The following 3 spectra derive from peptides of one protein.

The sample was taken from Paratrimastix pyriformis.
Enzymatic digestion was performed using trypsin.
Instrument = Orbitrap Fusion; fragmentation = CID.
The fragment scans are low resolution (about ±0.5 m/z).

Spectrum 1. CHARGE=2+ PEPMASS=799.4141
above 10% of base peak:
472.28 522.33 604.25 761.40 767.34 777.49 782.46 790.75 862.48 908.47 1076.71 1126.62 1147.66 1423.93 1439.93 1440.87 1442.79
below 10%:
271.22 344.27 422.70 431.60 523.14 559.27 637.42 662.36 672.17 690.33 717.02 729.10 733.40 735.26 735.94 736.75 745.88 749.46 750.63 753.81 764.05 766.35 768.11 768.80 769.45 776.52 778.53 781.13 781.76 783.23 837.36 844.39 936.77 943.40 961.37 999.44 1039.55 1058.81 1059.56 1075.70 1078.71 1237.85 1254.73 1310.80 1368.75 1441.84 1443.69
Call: [TMT6plex]-NQSMATVDAYLR (0.99)
Fragment assignments: 522.33 [y4], 637.42 [y5 +D], 908.47 [y8 +ATV], 1039.55 [y9 +M], 1126.62 [y10 +S], 1254.73 [y11 +Q], 344.27 [b1 +[TMT6plex]-N], 472.28 [b2 +Q], 559.27 [b3 +S], 690.33 [b4 +M], 761.40 [b5 +A], 862.48 [b6 +T], 1076.71 [b8 +VD], 1147.66 [b9 +A], 1310.80 [b10 +Y], 1423.93 [b11 +L], 271.22 [y2-NH3], 844.39 [b6-H2O], 1059.56 [b8-NH3], 662.36 [a4], 733.40 [a5], 790.75 [p-H2O++], 523.14 [y4 iso1]

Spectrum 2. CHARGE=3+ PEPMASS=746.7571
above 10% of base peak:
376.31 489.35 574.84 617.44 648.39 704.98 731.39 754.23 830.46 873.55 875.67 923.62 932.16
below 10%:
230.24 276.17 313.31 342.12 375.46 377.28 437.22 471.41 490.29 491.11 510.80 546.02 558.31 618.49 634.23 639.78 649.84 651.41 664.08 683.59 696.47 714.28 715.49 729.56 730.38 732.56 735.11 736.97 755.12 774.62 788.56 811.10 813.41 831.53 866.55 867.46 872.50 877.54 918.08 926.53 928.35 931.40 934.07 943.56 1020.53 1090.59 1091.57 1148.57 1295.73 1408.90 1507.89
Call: [TMT6plex]-AEQSEVFQFLVNQLK[TMT6plex] (0.99)
Fragment assignments: 376.31 [y1 +K[TMT6plex]], 489.35 [y2 +L], 617.44 [y3 +Q], 731.39 [y4 +N], 830.46 [y5 +V], 943.56 [y6 +L], 546.02 [y7++ +F], 774.62 [b5], 873.55 [b6 +V], 1020.53 [b7 +F], 510.80 [b7++], 1148.57 [b8 +Q], 574.84 [b8++], 1295.73 [b9 +F], 648.39 [b9++], 1408.90 [b10 +L], 704.98 [b10++], 1507.89 [b11 +V], 754.23 [b11++], 875.67 [b13++ +NQ], 932.16 [b14++ +L], 714.28 [y4-NH3], 813.41 [y5-NH3], 866.55 [b13-H2O++], 377.28 [y1 iso1], 490.29 [y2 iso1], 618.49 [y3 iso1], 732.56 [y4 iso1], 831.53 [y5 iso1]

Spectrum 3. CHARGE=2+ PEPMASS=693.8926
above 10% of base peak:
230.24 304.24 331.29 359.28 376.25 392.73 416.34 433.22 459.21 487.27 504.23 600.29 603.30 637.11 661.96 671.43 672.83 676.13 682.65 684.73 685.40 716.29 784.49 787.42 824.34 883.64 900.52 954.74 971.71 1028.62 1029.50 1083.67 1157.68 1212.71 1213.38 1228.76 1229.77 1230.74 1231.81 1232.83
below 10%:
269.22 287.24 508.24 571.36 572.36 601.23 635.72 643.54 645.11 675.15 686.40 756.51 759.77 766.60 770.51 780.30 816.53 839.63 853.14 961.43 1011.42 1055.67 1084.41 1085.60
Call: [TMT6plex]-EGALALVAEER (0.99)
Fragment assignments: 304.24 [y2 +ER], 433.22 [y3 +E], 504.23 [y4 +A], 603.30 [y5 +V], 716.29 [y6 +L], 787.42 [y7 +A], 900.52 [y8 +L], 971.71 [y9 +A], 1028.62 [y10 +G], 359.28 [b1 +[TMT6plex]-E], 416.34 [b2 +G], 487.27 [b3 +A], 600.29 [b4 +L], 671.43 [b5 +A], 784.49 [b6 +L], 883.64 [b7 +V], 954.74 [b8 +A], 1083.67 [b9 +E], 1212.71 [b10 +E], 287.24 [y2-NH3], 770.51 [y7-NH3], 766.60 [b6-H2O], 331.29 [a1], 459.21 [a3], 643.54 [a5], 756.51 [a6], 1055.67 [a9], 684.73 [p-H2O++], 601.23 [b4 iso1], 1029.50 [y10 iso1]

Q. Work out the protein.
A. Sister chromatid cohesion protein PDS5 B-B (PAPYR_274, A0ABQ8UVB2).